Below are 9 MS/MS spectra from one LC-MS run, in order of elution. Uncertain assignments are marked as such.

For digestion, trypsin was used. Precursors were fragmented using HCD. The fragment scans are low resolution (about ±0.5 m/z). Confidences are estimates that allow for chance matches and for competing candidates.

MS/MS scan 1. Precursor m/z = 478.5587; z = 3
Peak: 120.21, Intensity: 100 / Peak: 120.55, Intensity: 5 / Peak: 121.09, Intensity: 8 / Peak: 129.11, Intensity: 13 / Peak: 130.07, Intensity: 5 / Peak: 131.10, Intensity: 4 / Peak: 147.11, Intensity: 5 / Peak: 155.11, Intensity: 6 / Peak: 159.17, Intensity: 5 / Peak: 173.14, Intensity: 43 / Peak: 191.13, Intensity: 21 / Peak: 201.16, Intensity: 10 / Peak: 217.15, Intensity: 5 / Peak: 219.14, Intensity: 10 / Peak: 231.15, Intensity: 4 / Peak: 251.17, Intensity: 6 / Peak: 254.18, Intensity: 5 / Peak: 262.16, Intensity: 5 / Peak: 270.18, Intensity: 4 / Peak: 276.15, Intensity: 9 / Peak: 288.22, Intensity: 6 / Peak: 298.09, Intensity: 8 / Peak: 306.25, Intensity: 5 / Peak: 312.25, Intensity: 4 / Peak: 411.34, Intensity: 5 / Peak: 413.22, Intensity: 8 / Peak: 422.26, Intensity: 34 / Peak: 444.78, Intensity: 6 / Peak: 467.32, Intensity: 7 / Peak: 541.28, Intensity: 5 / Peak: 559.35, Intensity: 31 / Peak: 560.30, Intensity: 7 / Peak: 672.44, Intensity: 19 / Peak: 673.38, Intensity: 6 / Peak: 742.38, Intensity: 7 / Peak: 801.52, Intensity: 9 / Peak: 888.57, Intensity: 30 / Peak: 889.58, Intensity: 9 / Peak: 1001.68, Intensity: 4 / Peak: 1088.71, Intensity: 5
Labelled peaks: 147.11 y(1); 129.11 y(1)-H2O; 276.15 y(2)-H2O; 413.22 y(3)-H2O; 742.38 y(6)-H2O; 120.21 imm. F
Proposed sequence: VN(+0.98)EQDSSEIHFK (0.30); or C(+57.02)TEMQKNKHEK with an M+1 precursor (0.10); or something unlisted (0.60)

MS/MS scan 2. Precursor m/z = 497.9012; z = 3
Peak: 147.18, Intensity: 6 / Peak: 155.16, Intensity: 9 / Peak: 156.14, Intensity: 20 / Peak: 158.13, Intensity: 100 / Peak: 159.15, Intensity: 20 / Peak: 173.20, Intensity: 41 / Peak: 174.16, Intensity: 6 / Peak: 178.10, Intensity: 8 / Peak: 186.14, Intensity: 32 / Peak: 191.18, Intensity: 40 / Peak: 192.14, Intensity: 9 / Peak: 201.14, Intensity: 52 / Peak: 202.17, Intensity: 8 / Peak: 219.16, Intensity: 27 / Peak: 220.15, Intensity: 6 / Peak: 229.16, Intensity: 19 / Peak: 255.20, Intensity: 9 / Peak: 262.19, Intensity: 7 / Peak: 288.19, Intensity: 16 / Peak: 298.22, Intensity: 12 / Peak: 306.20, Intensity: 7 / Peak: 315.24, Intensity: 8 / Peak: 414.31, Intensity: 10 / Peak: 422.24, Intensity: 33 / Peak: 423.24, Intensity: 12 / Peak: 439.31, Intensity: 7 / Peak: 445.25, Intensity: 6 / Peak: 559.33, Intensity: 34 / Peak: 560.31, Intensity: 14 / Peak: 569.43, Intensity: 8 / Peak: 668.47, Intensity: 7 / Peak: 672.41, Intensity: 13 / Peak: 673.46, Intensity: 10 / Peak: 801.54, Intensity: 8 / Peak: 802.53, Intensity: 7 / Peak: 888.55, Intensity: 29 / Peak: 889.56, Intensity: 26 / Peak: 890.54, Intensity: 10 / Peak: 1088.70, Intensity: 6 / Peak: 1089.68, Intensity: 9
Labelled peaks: 147.18 y(1); 262.19 y(2); 422.24 y(3); 559.33 y(4); 672.41 y(5); 801.54 y(6); 888.55 y(7); 306.20 b(3); 288.19 b(3)-H2O; 423.24 y(3) iso1; 560.31 y(4) iso1
Proposed sequence: GTFANLSELHC(+57.02)DK (0.90)
Matched intensity: 25%
Stretches of unproven order: G1-F3, A4-L6

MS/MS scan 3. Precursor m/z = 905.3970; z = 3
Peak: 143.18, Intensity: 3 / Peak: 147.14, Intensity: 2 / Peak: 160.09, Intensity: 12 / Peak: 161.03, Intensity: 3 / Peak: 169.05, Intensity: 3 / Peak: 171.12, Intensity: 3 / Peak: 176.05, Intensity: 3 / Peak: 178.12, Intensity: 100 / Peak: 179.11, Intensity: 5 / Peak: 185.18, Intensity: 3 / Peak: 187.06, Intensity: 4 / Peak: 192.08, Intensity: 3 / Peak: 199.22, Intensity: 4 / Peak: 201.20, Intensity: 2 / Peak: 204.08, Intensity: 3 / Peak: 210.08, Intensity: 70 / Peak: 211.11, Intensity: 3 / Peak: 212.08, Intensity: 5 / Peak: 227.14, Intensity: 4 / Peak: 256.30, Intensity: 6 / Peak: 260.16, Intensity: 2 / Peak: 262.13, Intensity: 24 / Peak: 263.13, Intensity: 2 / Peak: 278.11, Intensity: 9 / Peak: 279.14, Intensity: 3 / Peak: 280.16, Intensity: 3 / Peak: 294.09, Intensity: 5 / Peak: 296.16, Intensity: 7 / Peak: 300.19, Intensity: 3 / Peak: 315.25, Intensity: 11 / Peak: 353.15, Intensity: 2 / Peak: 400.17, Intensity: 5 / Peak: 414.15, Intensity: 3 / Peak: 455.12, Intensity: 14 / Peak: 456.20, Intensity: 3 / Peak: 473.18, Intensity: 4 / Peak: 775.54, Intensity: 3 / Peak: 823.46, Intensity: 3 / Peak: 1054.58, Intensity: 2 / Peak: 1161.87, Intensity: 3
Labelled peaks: no assignments
Proposed sequence: no reliable match

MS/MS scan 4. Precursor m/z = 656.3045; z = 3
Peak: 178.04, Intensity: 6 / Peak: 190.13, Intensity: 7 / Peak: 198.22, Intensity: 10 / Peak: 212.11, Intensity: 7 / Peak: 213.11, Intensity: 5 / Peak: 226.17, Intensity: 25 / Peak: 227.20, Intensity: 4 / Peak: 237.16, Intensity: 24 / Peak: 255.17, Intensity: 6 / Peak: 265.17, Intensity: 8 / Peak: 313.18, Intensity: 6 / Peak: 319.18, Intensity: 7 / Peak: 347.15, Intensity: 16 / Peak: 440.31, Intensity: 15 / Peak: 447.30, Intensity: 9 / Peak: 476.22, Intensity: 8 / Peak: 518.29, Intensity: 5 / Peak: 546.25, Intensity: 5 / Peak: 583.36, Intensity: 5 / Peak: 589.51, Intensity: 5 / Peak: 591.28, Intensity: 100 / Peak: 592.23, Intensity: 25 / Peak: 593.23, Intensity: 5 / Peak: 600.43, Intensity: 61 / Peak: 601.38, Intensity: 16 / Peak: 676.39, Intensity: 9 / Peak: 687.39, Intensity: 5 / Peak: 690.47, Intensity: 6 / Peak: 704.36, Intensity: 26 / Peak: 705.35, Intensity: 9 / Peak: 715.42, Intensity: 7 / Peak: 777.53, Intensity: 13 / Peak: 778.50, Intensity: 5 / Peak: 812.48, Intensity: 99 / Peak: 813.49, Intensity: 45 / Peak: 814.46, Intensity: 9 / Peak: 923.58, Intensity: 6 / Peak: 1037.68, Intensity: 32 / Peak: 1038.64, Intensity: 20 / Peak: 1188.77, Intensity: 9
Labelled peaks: 440.31 y(4); 600.43 y(5); 715.42 y(6); 812.48 y(7); 1037.68 y(9); 347.15 b(2); 476.22 b(3); 591.28 b(4); 704.36 b(5); 255.17 y(2)-NH3; 583.36 y(5)-NH3; 923.58 y(8)-NH3; 190.13 a(1); 319.18 a(2); 676.39 a(5); 592.23 b(4) iso1; 601.38 y(5) iso1; 705.35 b(5) iso1; 813.49 y(7) iso1; 1038.64 y(9) iso1
Proposed sequence: (+57.02)-C(+57.02)EEDLLLPQPDC(+57.02)PAPR (0.70); or something unlisted (0.30)

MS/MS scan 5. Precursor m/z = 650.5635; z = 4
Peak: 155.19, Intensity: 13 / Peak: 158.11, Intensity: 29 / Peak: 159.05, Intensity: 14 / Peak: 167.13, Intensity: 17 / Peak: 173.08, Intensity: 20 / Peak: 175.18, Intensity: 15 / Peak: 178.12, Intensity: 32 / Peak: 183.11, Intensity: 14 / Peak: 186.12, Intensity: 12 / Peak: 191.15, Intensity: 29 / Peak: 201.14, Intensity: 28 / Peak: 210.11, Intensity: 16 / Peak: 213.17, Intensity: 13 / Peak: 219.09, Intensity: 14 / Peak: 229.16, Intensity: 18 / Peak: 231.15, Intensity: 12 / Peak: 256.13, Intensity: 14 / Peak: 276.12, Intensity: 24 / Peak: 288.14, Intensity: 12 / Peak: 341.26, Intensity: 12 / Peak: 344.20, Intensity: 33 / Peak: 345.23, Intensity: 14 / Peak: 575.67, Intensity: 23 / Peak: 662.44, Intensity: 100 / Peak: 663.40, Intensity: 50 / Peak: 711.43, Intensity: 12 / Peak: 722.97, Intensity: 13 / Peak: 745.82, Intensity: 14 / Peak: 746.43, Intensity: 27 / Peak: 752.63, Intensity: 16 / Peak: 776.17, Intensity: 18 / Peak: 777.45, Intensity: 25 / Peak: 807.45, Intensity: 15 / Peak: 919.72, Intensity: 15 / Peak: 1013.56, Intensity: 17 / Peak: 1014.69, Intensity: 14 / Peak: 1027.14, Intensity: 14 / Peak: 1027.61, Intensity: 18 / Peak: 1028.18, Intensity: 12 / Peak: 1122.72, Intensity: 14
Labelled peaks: 175.18 y(1); 662.44 y(5); 777.45 y(6); 1013.56 y(8); 575.67 b(15) 3+; 158.11 y(1)-NH3; 288.14 b(3)-H2O; 663.40 y(5) iso1
Proposed sequence: GTFANLSELHC(+57.02)DKLHVDPENFR (0.60); or GAFASLSELH(+57.02)C(+57.02)DKLHVDPENFR (0.15); or (+57.02)-GAFASLSELHC(+57.02)DKLHVDPENFR (0.05); or something unlisted (0.20)

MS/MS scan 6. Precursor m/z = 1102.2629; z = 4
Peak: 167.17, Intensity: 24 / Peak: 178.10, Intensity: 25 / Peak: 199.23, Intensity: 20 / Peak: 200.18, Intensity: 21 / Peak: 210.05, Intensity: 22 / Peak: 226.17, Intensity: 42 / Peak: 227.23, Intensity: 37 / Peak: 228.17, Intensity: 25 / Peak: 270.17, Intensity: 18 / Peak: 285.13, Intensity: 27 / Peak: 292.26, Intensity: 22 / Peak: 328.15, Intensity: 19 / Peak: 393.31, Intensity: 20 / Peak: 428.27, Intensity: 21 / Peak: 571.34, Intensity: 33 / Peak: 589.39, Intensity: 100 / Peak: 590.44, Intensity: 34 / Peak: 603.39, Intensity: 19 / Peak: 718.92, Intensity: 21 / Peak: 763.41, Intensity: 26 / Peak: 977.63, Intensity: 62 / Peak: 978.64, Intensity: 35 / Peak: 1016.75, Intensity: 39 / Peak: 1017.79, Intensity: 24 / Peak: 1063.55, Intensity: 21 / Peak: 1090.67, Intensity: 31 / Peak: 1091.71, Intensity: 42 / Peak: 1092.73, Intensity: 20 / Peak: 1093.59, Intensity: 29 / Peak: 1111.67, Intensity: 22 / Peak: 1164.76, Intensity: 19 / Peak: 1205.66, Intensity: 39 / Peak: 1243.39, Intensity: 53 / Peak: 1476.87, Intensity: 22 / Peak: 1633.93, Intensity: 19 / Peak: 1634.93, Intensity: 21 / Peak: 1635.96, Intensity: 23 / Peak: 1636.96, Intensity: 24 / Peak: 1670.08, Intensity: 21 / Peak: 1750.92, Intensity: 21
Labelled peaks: no assignments
Proposed sequence: none found

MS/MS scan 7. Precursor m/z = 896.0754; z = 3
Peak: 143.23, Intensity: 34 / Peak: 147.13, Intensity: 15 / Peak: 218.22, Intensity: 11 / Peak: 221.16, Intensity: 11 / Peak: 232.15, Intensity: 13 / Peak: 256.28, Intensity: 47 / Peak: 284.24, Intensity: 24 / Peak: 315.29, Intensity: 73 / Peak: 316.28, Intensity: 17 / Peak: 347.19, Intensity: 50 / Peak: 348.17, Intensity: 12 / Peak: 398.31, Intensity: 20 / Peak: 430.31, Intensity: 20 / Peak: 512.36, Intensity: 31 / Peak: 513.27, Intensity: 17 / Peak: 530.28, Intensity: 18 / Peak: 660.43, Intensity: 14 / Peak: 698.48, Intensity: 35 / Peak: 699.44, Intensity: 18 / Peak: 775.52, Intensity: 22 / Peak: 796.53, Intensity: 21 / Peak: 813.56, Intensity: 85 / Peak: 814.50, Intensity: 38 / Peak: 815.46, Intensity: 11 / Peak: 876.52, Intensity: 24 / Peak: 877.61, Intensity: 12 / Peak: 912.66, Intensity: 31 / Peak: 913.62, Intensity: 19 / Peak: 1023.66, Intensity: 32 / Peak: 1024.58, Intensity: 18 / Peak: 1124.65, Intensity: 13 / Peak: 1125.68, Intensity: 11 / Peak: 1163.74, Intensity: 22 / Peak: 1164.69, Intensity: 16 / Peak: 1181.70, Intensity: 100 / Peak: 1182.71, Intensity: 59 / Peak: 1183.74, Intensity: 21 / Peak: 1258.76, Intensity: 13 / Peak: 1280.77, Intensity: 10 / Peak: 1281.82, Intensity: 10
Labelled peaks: no assignments
Proposed sequence: unassigned

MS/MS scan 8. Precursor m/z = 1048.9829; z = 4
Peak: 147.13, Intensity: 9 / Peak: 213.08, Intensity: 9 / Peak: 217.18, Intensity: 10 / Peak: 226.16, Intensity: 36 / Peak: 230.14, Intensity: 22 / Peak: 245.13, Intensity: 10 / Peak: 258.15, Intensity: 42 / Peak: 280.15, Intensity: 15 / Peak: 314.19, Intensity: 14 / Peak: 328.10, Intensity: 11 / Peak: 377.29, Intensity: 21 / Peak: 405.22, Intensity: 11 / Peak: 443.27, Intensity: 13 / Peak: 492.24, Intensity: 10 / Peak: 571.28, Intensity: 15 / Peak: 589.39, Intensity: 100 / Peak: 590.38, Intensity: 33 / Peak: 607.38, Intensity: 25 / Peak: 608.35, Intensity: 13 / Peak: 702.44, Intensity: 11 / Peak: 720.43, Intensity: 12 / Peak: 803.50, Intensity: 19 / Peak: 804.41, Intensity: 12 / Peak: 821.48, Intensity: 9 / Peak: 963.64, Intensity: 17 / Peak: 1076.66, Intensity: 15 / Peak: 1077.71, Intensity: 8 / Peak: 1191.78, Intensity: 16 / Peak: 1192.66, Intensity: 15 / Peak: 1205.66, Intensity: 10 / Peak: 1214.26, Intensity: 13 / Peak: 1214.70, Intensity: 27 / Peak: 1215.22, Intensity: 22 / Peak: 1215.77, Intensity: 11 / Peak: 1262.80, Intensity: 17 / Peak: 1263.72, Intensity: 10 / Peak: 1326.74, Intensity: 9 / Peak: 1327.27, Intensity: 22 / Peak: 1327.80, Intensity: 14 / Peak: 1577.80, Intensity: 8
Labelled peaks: 147.13 y(1); 377.29 y(3); 589.39 y(5); 702.44 y(6); 803.50 y(7); 963.64 y(8); 1076.66 y(9); 1262.80 y(11); 1214.26 y(21) 2+; 1326.74 y(23) 2+; 258.15 b(2); 405.22 b(3); 607.38 b(5); 720.43 b(6); 821.48 b(7); 230.14 a(2); 492.24 b(4) or y(4); 1191.78 y(10) or b(21)-NH3 2+; 590.38 y(5) iso1; 804.41 y(7) iso1; 1077.71 y(9) iso1; 1263.72 y(11) iso1
Proposed sequence: PC(+57.02)FSDLTLDETYVPKPFDGESFTFHADIC(+57.02)TLPDTEK (0.90)
Matched intensity: 62%
Stretches of unproven order: P1-C2, S4-D5, L8-V13, P14-K15, P16-H25, A26-D27, P32-D33, T34-E35

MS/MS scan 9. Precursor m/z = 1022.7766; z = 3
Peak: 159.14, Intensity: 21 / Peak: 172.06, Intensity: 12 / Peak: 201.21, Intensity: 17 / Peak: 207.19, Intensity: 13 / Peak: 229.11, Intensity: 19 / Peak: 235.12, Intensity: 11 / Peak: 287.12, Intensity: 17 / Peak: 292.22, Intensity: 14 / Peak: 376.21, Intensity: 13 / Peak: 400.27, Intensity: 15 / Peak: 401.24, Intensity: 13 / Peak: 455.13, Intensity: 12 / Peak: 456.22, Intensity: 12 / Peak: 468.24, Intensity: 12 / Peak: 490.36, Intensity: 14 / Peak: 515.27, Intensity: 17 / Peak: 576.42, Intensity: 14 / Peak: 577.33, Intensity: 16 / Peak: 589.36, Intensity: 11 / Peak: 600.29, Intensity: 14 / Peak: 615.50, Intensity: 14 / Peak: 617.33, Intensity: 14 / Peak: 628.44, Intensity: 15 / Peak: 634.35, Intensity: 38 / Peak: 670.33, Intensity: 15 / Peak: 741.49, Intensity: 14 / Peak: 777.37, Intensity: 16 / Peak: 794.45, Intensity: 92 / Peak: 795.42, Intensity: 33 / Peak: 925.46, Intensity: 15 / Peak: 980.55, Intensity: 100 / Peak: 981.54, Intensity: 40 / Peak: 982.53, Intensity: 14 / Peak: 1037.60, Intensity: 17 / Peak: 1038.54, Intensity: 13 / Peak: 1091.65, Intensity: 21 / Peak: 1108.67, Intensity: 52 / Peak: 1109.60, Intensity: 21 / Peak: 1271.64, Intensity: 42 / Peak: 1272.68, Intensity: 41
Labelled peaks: 376.21 y(3); 490.36 y(4); 577.33 y(5); 634.35 y(6); 794.45 y(7); 980.55 y(8); 1108.67 y(9); 1271.64 y(10); 235.12 b(2); 925.46 b(8)-NH3; 1037.60 b(9)-H2O; 207.19 a(2); 617.33 b(6)-H2O or y(6)-NH3; 777.37 b(7)-H2O or y(7)-NH3; 159.14 imm. W; 981.54 y(8) iso1; 1109.60 y(9) iso1; 1272.68 y(10) iso1
Proposed sequence: SFNNGDC(+57.02)FILDLGNDIYQWC(+57.02)GSNSNR (0.90)
Matched intensity: 63%
Stretches of unproven order: S1-F2, N3-I16, S24-R26